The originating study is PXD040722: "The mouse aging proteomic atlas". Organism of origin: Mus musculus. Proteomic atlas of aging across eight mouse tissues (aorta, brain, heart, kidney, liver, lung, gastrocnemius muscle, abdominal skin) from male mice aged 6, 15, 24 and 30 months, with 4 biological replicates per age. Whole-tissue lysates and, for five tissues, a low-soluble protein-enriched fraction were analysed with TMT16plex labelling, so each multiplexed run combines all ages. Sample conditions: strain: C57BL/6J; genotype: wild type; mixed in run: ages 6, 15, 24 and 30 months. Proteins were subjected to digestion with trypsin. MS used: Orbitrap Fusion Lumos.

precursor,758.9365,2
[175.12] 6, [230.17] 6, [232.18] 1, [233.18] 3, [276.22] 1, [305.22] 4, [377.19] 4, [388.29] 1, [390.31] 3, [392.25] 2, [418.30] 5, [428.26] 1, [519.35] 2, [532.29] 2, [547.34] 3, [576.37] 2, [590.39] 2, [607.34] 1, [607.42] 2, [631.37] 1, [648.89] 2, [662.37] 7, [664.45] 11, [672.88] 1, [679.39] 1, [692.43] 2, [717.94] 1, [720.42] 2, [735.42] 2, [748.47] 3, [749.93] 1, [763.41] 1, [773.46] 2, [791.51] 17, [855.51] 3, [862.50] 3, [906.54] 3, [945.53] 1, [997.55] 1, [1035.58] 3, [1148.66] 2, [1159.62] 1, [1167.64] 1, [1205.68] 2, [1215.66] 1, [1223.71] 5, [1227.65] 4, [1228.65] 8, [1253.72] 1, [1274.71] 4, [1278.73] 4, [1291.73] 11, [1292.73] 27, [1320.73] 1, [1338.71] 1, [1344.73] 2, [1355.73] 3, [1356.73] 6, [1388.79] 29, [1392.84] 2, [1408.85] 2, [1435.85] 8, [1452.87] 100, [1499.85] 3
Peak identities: 175.12 is y1 | 305.22 is cleaved tag | 390.31 is a1 | 418.30 is b1 | 428.26 is y4^2 | 519.35 is a2 | 547.34 is b2 | 607.42 is y2 | 662.37 is b3 | 735.42 is a4 | 749.93 is p-H2O^2 | 763.41 is b4 | 791.51 is y4-CH4SO | 855.51 is y4 | 906.54 is y5-CH4SO | 1035.58 is y6-CH4SO
Top hit: (tmtpro)-LEDTM(ox)K(tmtpro)R, probability 90%
PTMs: a TMTpro tag on the N-terminus, oxidation on M5 and a TMTpro tag on K6; Elemental formula: C52[13C]14H115N13[15N]4O20S; Precursor mass error: +0.6 ppm; Matched intensity: 18%; Bond coverage: 6 of 6; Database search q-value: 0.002; Source protein: Carnitine O-palmitoyltransferase 2, mitochondrial (Cpt2, P52825); Taxon: Mus musculus; Order taken from the database: none